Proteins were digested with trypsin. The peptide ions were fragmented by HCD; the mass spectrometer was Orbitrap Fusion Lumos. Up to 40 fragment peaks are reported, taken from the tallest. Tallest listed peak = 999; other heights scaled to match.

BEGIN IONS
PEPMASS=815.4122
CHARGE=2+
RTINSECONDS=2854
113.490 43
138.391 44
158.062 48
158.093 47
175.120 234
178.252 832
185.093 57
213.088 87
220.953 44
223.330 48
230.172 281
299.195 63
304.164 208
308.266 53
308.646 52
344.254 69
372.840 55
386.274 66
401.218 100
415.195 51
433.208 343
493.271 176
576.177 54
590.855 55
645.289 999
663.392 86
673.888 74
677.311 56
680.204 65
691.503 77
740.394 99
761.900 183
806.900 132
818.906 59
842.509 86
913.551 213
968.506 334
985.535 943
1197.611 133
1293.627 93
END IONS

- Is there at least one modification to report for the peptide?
  Yes (a TMT 6/10/11-plex tag on the N-terminus).

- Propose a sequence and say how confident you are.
  (+229.16)-RQENLDPDEER, probability 99%

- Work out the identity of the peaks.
  175.12 [y1], 304.16 [y2], 433.21 [y3], 645.29 [y5], 386.27 [b1], 985.54 [b6], 493.27 [b6++], 1197.61 [b8], 158.09 [y1-NH3], 415.20 [y3-H2O], 740.39 [b4-NH3], 968.51 [b6-NH3], 806.90 [precursor-NH3++], 185.09 [int DP-CO], 213.09 [int DP], 230.17 [whole tag]

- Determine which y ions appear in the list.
  y1, y2, y3 and y5.

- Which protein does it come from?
  Uncharacterized protein (Dhaf_2661, B8FW75), residues 35 to 45.

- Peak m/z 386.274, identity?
  m/z 386.274: b1, the first residue (R), charge 1+.